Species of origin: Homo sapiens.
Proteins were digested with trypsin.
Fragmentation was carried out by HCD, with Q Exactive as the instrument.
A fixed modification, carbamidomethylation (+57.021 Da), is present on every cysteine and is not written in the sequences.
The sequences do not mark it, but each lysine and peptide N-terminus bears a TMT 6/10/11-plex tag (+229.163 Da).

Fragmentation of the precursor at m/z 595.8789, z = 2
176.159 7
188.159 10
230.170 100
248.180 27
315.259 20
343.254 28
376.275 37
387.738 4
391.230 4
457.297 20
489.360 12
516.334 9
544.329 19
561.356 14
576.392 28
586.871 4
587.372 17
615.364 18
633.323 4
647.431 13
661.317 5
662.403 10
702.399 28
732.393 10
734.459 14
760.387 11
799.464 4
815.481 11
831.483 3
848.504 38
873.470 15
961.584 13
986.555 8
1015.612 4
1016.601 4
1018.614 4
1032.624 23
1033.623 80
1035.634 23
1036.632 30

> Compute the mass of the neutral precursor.
1189.743 Da, where the mass equals 2 times (m/z − 1.00728).

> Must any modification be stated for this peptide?
No, none.

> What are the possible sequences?
#1 LNSASLK | almost certain

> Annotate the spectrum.
intact tag (230.170), a1 (315.259), b1 (343.254), y1 (376.275), b2 (457.297), y2 (489.360), a3 (516.334), b3 (544.329), y3 (576.392), prec-H2O(2+) (586.871), a4 (587.372), b4 (615.364), y4 (647.431), b5 (702.399), y5 (734.459), b6 (815.481), y6-NH3 (831.483), y6 (848.504)

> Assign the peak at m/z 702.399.
That's b5 at m/z 702.399, in other words the first 5 residues (LNSAS), charge 1+.